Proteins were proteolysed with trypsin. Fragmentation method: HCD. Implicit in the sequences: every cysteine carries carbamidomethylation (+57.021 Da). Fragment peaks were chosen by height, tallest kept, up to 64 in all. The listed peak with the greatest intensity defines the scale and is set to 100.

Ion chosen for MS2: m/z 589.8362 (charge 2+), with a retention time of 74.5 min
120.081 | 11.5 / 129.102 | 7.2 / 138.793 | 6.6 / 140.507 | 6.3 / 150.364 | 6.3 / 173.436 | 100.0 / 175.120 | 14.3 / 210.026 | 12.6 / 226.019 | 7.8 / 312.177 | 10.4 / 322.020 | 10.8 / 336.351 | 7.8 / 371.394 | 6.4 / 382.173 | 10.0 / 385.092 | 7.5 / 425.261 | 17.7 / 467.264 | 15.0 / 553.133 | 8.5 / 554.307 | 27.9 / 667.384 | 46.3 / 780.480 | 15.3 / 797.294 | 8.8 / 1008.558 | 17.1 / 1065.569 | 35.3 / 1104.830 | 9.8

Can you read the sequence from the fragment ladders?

The neutral mass of the precursor (m/z 589.8362, 2+) is 1177.658 Da.

The y series is read from the C-terminus and starts from water plus a proton (19.018):
y1 175.120: +156.102 = R
y2 312.177: +137.057 = H
y3 425.261: +113.084 = L/I
y4 554.307: +129.046 = E
y5 667.384: +113.077 = L/I
y6 780.480: +113.096 = L/I
y? 1008.558: +228.078 = a gap that may be M + P, or N + N (this step gives no order)
y? 1065.569: +57.011 = G
From: last y ion; to: whole peptide (MH+); difference: 113.10 = L/I

What the steps support is LG<gap 228.078>LLELHR; they leave the rest open. Each L may be isoleucine.

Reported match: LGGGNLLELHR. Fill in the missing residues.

- GGN: calculated 228.086, observed 228.078
Calculated mass 1177.657 Da; observed 1177.658 Da.

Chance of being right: 99%
Peak labels: 175.120 y1 | 312.177 y2 | 425.261 y3 | 554.307 y4 | 667.384 y5 | 780.480 y6 | 1008.558 y9 | 1065.569 y10 | 467.264 y8-H2O^2 | 382.173 b5-NH3